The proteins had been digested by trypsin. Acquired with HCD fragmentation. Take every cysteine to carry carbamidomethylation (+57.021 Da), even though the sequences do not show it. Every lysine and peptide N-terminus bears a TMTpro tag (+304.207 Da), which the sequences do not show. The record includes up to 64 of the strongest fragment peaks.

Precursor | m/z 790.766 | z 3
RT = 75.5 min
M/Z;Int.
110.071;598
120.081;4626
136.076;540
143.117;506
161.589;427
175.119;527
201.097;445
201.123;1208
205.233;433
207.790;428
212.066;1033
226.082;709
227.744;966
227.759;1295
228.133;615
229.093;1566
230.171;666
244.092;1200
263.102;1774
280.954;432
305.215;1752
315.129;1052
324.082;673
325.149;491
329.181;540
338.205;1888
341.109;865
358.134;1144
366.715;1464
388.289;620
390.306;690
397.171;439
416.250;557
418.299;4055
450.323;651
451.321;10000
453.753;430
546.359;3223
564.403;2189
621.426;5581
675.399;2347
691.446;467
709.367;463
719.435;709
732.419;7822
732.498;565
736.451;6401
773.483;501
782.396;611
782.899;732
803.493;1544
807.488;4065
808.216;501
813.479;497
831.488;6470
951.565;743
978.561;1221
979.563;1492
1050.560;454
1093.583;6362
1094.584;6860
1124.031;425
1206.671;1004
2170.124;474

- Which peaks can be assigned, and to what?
  y1 +K: 451.321
y2 +I: 564.403
y3 +G: 621.426
y4 +N[Deamidated]: 736.451
y5 +A: 807.488
b1 +I: 418.299
b2 +Q: 546.359
b3 +E: 675.399
b4 +G: 732.419
b5 +V: 831.488
b6 +F: 978.561
b7 +D: 1093.583
b8 +I: 1206.671
b5-H2O: 813.479
a1: 390.306
a5: 803.493
NN-CO internal: 201.097
NE-H2O internal: 226.082
IN internal: 228.133
NN internal: 229.093
NE internal: 244.092
FD internal: 263.102
QEG internal: 315.129
NNE internal: 358.134
immonium F: 120.081
whole tag: 305.215
b6+i: 979.563
b7+i: 1094.584

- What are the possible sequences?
    IQEGVFDINNEAN[Deamidated]GIK, 0.99

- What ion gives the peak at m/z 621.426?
  Identity of m/z 621.426: y3 - the last 3 residues (GIK), charge 1+.